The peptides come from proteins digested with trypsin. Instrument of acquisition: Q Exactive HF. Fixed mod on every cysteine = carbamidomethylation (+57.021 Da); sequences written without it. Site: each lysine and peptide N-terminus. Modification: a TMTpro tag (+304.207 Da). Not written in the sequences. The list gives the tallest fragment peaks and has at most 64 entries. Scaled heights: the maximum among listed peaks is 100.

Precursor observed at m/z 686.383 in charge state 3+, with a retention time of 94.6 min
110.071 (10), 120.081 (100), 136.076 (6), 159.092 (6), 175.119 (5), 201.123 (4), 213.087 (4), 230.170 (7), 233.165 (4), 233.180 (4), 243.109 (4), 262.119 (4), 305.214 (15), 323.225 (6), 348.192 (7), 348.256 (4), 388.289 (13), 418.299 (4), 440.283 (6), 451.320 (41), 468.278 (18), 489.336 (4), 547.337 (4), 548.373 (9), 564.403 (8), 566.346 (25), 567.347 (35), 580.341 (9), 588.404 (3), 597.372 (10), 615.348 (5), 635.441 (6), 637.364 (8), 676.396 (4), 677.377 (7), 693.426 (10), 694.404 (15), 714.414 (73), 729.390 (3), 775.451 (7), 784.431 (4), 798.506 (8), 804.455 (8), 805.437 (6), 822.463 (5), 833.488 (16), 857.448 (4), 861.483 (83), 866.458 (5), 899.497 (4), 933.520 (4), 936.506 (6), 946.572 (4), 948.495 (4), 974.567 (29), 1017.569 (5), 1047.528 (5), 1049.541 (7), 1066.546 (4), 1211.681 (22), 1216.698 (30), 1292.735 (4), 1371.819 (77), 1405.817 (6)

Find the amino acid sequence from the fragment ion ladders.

The 3+ precursor ion, m/z 686.383, has neutral mass 2056.127 Da.

y fragments, read from the C-terminus, starting with one water and one proton (19.018):
y1 451.320: +432.302 = K(+304.21)
y2 566.346: +115.026 = D
y3 694.404: +128.058 = Q
y4 822.463: +128.059 = Q
y5 936.506: +114.043 = N
From the last y ion up to MH+: 1120.63 = unidentified residues

In the b series, reading runs from the N-terminus and begins at a proton (1.007):
b1 468.278: +467.271 = Y with the terminal +304.21
b2 567.347: +99.069 = V
b3 714.414: +147.067 = F
b4 861.483: +147.069 = F
b5 974.567: +113.084 = L/I

Between the cleavages of b 974.567 and y 936.506, by the precursor mass: 147.07 = F

For the matched peptide, YVFFIFNQQDK, the calculated mass is 2056.128 Da. Telling L from I takes more than these masses.

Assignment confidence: 99%
Fragment assignments:
- F immonium, 120.08
- Y immonium, 136.08
- internal-NQ, 243.11
- internal-FN, 262.12
- cleaved tag, 305.21
- a1, 440.28
- y1, 451.32
- b1, 468.28
- y2, 566.35
- b2, 567.35
- y3-H2O, 676.40
- y3-NH3, 677.38
- y3, 694.40
- b3, 714.41
- y4-H2O, 804.46
- y4-NH3, 805.44
- y4, 822.46
- a4, 833.49
- b4, 861.48
- y5, 936.51
- a5, 946.57
- b5, 974.57
- y6-NH3, 1066.55